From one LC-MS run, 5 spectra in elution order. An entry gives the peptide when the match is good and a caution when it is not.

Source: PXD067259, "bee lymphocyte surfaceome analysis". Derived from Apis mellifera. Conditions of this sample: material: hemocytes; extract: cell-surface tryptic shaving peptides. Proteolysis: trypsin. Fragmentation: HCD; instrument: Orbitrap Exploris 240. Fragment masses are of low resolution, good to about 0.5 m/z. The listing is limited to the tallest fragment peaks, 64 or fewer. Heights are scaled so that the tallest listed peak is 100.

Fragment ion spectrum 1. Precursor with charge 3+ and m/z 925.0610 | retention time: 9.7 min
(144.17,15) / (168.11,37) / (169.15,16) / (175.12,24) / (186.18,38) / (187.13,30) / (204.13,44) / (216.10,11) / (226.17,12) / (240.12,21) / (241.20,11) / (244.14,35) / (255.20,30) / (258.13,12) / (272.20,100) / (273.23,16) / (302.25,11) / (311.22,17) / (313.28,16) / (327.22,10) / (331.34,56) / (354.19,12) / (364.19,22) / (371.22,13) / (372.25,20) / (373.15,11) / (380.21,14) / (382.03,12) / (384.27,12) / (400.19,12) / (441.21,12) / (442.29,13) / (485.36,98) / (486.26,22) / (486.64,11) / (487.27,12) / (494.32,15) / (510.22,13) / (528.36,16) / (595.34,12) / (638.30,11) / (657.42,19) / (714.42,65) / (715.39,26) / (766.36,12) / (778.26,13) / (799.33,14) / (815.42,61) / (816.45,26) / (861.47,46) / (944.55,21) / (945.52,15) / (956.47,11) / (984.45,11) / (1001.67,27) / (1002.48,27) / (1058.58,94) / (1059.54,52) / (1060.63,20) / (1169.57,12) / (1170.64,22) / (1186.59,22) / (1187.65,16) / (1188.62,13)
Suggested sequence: SGPSAQQQGDNSGEGGEQGGETGGDGGVPR as its M+1 isotope 0.95
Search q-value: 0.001; Residues whose order the peaks leave open: S1-A5, Q7-D10, N11-E17, G24-D25
Fragment annotation:
(144.17,15) [none] / (168.11,37) [none] / (169.15,16) [none] / (175.12,24) [y1] / (186.18,38) [y3++] / (187.13,30) [none] / (204.13,44) [none] / (216.10,11) [none] / (226.17,12) [none] / (240.12,21) [none] / (241.20,11) [none] / (244.14,35) [none] / (255.20,30) [y2-NH3] / (258.13,12) [none] / (272.20,100) [y2] / (273.23,16) [none] / (302.25,11) [none] / (311.22,17) [b4-H2O] / (313.28,16) [none] / (327.22,10) [none] / (331.34,56) [none] / (354.19,12) [none] / (364.19,22) [none] / (371.22,13) [y3] / (372.25,20) [a5] / (373.15,11) [none] / (380.21,14) [none] / (382.03,12) [none] / (384.27,12) [none] / (400.19,12) [b5] / (441.21,12) [none] / (442.29,13) [none] / (485.36,98) [y5] / (486.26,22) [y5 isotope] / (486.64,11) [none] / (487.27,12) [none] / (494.32,15) [none] / (510.22,13) [b6-H2O] / (528.36,16) [b6] / (595.34,12) [none] / (638.30,11) [b7-H2O] / (657.42,19) [y7] / (714.42,65) [y8] / (715.39,26) [none] / (766.36,12) [b8-H2O] / (778.26,13) [none] / (799.33,14) [none] / (815.42,61) [y9] / (816.45,26) [y9 isotope] / (861.47,46) [none] / (944.55,21) [y10] / (945.52,15) [y10 isotope] / (956.47,11) [b10] / (984.45,11) [y11-NH3] / (1001.67,27) [y11] / (1002.48,27) [none] / (1058.58,94) [y12] / (1059.54,52) [y12 isotope] / (1060.63,20) [none] / (1169.57,12) [y13-NH3] / (1170.64,22) [none] / (1186.59,22) [y13] / (1187.65,16) [y13 isotope] / (1188.62,13) [none]

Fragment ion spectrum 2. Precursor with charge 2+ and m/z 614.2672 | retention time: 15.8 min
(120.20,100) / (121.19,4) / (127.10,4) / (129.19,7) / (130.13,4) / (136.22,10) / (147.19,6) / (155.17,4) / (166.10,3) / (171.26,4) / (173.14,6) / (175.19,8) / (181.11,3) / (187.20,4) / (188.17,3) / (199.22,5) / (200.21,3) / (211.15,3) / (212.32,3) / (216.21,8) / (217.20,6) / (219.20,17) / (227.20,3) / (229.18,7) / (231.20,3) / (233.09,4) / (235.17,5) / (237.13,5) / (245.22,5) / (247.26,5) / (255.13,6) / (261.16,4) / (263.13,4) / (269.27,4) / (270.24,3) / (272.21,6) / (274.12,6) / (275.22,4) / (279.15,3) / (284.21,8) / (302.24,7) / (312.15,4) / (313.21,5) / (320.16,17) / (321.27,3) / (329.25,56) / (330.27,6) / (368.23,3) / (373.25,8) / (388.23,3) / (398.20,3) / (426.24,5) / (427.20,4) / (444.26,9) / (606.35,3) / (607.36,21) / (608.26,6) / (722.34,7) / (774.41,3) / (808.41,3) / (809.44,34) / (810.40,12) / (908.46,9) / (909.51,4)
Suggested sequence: GDFVSDYN(+0.98)GPR 0.98
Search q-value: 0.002; Residues whose order the peaks leave open: G1-D2
Fragment annotation:
(120.20,100) [imm(F)] / (121.19,4) [none] / (127.10,4) [none] / (129.19,7) [none] / (130.13,4) [none] / (136.22,10) [imm(Y)] / (147.19,6) [none] / (155.17,4) [b2-H2O] / (166.10,3) [none] / (171.26,4) [none] / (173.14,6) [b2] / (175.19,8) [y1] / (181.11,3) [none] / (187.20,4) [none] / (188.17,3) [none] / (199.22,5) [none] / (200.21,3) [none] / (211.15,3) [none] / (212.32,3) [none] / (216.21,8) [none] / (217.20,6) [none] / (219.20,17) [none] / (227.20,3) [none] / (229.18,7) [none] / (231.20,3) [none] / (233.09,4) [none] / (235.17,5) [none] / (237.13,5) [none] / (245.22,5) [none] / (247.26,5) [none] / (255.13,6) [none] / (261.16,4) [none] / (263.13,4) [none] / (269.27,4) [none] / (270.24,3) [none] / (272.21,6) [y2] / (274.12,6) [none] / (275.22,4) [none] / (279.15,3) [none] / (284.21,8) [none] / (302.24,7) [b3-H2O] / (312.15,4) [none] / (313.21,5) [none] / (320.16,17) [b3] / (321.27,3) [none] / (329.25,56) [y3] / (330.27,6) [none] / (368.23,3) [none] / (373.25,8) [none] / (388.23,3) [none] / (398.20,3) [none] / (426.24,5) [y4-H2O] / (427.20,4) [none] / (444.26,9) [y4] / (606.35,3) [none] / (607.36,21) [y5] / (608.26,6) [y5 isotope] / (722.34,7) [y6] / (774.41,3) [none] / (808.41,3) [none] / (809.44,34) [y7] / (810.40,12) [y7 isotope] / (908.46,9) [y8] / (909.51,4) [y8 isotope]

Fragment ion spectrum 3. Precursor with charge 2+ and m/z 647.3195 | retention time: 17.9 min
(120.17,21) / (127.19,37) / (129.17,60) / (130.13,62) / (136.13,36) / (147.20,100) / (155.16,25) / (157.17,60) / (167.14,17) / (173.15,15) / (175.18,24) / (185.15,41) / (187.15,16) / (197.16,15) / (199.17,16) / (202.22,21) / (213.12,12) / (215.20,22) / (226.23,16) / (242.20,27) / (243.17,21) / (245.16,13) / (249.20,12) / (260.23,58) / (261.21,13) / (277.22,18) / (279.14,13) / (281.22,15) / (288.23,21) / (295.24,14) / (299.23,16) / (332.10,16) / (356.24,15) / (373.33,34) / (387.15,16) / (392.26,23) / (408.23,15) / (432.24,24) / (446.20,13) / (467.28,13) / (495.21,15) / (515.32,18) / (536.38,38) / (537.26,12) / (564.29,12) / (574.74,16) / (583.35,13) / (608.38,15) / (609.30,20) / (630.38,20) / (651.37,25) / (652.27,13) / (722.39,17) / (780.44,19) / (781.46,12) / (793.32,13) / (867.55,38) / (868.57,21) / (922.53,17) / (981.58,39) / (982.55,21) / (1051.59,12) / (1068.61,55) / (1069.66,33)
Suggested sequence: AGPSNSEN(+0.98)YLIK 0.98
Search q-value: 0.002; Residues whose order the peaks leave open: A1-G2
Fragment annotation:
(120.17,21) [none] / (127.19,37) [none] / (129.17,60) [b2] / (130.13,62) [y1-NH3] / (136.13,36) [imm(Y)] / (147.20,100) [y1] / (155.16,25) [none] / (157.17,60) [none] / (167.14,17) [none] / (173.15,15) [none] / (175.18,24) [none] / (185.15,41) [none] / (187.15,16) [none] / (197.16,15) [none] / (199.17,16) [none] / (202.22,21) [none] / (213.12,12) [none] / (215.20,22) [none] / (226.23,16) [b3] / (242.20,27) [y2-H2O] / (243.17,21) [none] / (245.16,13) [none] / (249.20,12) [none] / (260.23,58) [y2] / (261.21,13) [none] / (277.22,18) [none] / (279.14,13) [none] / (281.22,15) [none] / (288.23,21) [none] / (295.24,14) [b4-H2O] / (299.23,16) [none] / (332.10,16) [none] / (356.24,15) [none] / (373.33,34) [y3] / (387.15,16) [none] / (392.26,23) [none] / (408.23,15) [none] / (432.24,24) [none] / (446.20,13) [none] / (467.28,13) [none] / (495.21,15) [none] / (515.32,18) [none] / (536.38,38) [y4] / (537.26,12) [y4 isotope] / (564.29,12) [none] / (574.74,16) [none] / (583.35,13) [y10++] / (608.38,15) [none] / (609.30,20) [none] / (630.38,20) [none] / (651.37,25) [y5] / (652.27,13) [y5 isotope] / (722.39,17) [none] / (780.44,19) [y6] / (781.46,12) [y6 isotope] / (793.32,13) [none] / (867.55,38) [y7] / (868.57,21) [y7 isotope] / (922.53,17) [none] / (981.58,39) [y8] / (982.55,21) [y8 isotope] / (1051.59,12) [y9-NH3] / (1068.61,55) [y9] / (1069.66,33) [y9 isotope]

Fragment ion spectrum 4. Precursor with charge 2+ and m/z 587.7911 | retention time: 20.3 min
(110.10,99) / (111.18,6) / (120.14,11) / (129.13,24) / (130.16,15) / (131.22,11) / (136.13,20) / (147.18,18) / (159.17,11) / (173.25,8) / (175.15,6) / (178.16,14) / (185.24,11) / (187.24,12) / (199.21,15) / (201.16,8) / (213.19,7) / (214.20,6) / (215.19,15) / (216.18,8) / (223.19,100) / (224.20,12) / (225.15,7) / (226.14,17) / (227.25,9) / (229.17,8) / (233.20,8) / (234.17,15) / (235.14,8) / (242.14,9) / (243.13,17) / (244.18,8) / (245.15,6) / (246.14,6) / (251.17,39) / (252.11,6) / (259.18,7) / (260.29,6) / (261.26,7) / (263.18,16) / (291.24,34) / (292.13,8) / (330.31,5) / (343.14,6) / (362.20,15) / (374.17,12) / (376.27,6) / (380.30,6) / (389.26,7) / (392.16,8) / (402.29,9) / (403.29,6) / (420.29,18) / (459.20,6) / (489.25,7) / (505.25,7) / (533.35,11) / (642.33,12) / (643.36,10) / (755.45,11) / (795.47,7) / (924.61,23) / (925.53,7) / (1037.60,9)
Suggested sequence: HIEFDIEGSK 0.99
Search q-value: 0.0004; Residues whose order the peaks leave open: F4-D5
Fragment annotation:
(110.10,99) [none] / (111.18,6) [none] / (120.14,11) [imm(F)] / (129.13,24) [y1-H2O] / (130.16,15) [none] / (131.22,11) [none] / (136.13,20) [none] / (147.18,18) [y1] / (159.17,11) [none] / (173.25,8) [none] / (175.15,6) [none] / (178.16,14) [none] / (185.24,11) [none] / (187.24,12) [none] / (199.21,15) [none] / (201.16,8) [none] / (213.19,7) [none] / (214.20,6) [none] / (215.19,15) [none] / (216.18,8) [none] / (223.19,100) [a2] / (224.20,12) [none] / (225.15,7) [none] / (226.14,17) [none] / (227.25,9) [none] / (229.17,8) [none] / (233.20,8) [b2-H2O] / (234.17,15) [y2] / (235.14,8) [none] / (242.14,9) [none] / (243.13,17) [none] / (244.18,8) [none] / (245.15,6) [none] / (246.14,6) [none] / (251.17,39) [b2] / (252.11,6) [none] / (259.18,7) [none] / (260.29,6) [none] / (261.26,7) [none] / (263.18,16) [none] / (291.24,34) [y3] / (292.13,8) [none] / (330.31,5) [none] / (343.14,6) [none] / (362.20,15) [b3-H2O] / (374.17,12) [none] / (376.27,6) [none] / (380.30,6) [b3] / (389.26,7) [y7-H2O++] / (392.16,8) [none] / (402.29,9) [y4-H2O] / (403.29,6) [none] / (420.29,18) [y4] / (459.20,6) [none] / (489.25,7) [none] / (505.25,7) [none] / (533.35,11) [y5] / (642.33,12) [b5] / (643.36,10) [none] / (755.45,11) [b6] / (795.47,7) [y7] / (924.61,23) [y8] / (925.53,7) [y8 isotope] / (1037.60,9) [y9]

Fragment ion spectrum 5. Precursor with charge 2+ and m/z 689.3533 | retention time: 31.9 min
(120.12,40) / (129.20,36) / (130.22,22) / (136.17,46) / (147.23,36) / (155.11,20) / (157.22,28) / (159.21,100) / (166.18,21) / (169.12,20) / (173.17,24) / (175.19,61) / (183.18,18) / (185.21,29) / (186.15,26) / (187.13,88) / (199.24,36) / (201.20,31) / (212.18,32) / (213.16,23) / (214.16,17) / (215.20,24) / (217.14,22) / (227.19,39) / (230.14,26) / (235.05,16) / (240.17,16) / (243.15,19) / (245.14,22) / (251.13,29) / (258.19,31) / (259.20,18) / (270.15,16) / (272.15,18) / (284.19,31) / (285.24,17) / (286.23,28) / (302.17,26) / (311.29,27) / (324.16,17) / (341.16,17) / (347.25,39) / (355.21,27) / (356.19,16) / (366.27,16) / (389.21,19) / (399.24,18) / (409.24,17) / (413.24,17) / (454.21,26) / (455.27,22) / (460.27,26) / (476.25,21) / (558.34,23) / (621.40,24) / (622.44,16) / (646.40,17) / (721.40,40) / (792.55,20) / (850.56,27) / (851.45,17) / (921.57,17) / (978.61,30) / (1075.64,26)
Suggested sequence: LLEDGSM(+15.99)GAVIEK 0.15; or SSEPGEAVIVSFR 0.15
More than one peptide fits the precursor and some of the fragments.
Fragment annotation (first sequence):
(120.12,40) [none] / (129.20,36) [y1-H2O] / (130.22,22) [none] / (136.17,46) [none] / (147.23,36) [y1] / (155.11,20) [none] / (157.22,28) [none] / (159.21,100) [none] / (166.18,21) [none] / (169.12,20) [none] / (173.17,24) [none] / (175.19,61) [none] / (183.18,18) [none] / (185.21,29) [none] / (186.15,26) [none] / (187.13,88) [none] / (199.24,36) [a2] / (201.20,31) [none] / (212.18,32) [none] / (213.16,23) [none] / (214.16,17) [none] / (215.20,24) [none] / (217.14,22) [none] / (227.19,39) [b2] / (230.14,26) [none] / (235.05,16) [none] / (240.17,16) [none] / (243.15,19) [none] / (245.14,22) [none] / (251.13,29) [none] / (258.19,31) [none] / (259.20,18) [none] / (270.15,16) [none] / (272.15,18) [none] / (284.19,31) [none] / (285.24,17) [none] / (286.23,28) [none] / (302.17,26) [none] / (311.29,27) [none] / (324.16,17) [none] / (341.16,17) [none] / (347.25,39) [none] / (355.21,27) [none] / (356.19,16) [none] / (366.27,16) [none] / (389.21,19) [y3] / (399.24,18) [none] / (409.24,17) [none] / (413.24,17) [none] / (454.21,26) [none] / (455.27,22) [none] / (460.27,26) [none] / (476.25,21) [none] / (558.34,23) [none] / (621.40,24) [none] / (622.44,16) [none] / (646.40,17) [none] / (721.40,40) [none] / (792.55,20) [none] / (850.56,27) [y8] / (851.45,17) [y8 isotope] / (921.57,17) [none] / (978.61,30) [none] / (1075.64,26) [none]